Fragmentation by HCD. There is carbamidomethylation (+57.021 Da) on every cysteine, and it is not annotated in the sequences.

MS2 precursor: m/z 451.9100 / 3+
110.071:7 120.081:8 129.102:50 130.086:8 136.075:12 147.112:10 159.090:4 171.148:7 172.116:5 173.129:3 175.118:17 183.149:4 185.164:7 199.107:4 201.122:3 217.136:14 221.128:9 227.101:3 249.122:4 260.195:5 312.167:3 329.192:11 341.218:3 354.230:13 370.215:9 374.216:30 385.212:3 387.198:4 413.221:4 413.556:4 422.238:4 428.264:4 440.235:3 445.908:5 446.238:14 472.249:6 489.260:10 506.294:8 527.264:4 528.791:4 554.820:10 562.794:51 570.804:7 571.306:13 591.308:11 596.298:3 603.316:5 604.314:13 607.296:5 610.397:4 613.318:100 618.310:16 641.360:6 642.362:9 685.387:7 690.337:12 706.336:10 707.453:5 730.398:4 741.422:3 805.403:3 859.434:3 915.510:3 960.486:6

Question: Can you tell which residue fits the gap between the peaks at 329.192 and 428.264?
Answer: gap=99.072; residue=valine (V); residue mass=99.068

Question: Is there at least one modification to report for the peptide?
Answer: The answer is no.

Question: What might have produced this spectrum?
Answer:
1) KTFTEYRVPGR, probability 90%

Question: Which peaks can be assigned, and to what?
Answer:
* 613.318 = y10^2+
* 562.794 = y9^2+
* 374.216 = y6^2+
* 175.118 = y1
* 446.238 = precursor-17^3+
* 604.314 = y10-18^2+
* 136.075 = immonium Y
* 329.192 = y3
* 489.260 = y8^2+
* 221.128 = internal TF-28
* 120.081 = immonium F
* 960.486 = y8-17
* 445.908 = precursor-18^3+
* 428.264 = y4
* 730.398 = y6-17
* 249.122 = internal TF
* 312.167 = y3-17
* 859.434 = y7-17